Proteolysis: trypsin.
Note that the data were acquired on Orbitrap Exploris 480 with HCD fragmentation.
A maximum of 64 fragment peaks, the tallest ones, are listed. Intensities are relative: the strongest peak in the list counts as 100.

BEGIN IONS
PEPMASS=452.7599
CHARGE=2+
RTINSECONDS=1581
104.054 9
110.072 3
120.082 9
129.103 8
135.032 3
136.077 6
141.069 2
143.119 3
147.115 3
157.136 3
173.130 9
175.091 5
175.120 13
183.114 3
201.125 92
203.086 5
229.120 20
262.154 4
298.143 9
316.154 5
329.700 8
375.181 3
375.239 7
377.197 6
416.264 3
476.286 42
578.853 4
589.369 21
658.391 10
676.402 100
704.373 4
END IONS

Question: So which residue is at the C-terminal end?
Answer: R, that is, arginine.

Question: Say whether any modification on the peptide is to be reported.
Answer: No modifications to list.

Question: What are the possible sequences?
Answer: DLSLTISR
How sure: almost certain, 99%
Could also be: none

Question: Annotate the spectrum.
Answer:
- y6, 676.402
- a2, 201.125
- y4, 476.286
- y5, 589.369
- b2, 229.120
- y1, 175.120
- y6-H2O, 658.391
- b3-H2O, 298.143
- y6-H2O++, 329.700
- y3, 375.239
- b3, 316.154
- y2, 262.154

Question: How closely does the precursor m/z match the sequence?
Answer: Against the calculated m/z of 452.7585, the error is +3.0 ppm.

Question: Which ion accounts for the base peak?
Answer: The ion y6 accounts for m/z 676.402: the last 6 residues (SLTISR), charge 1+.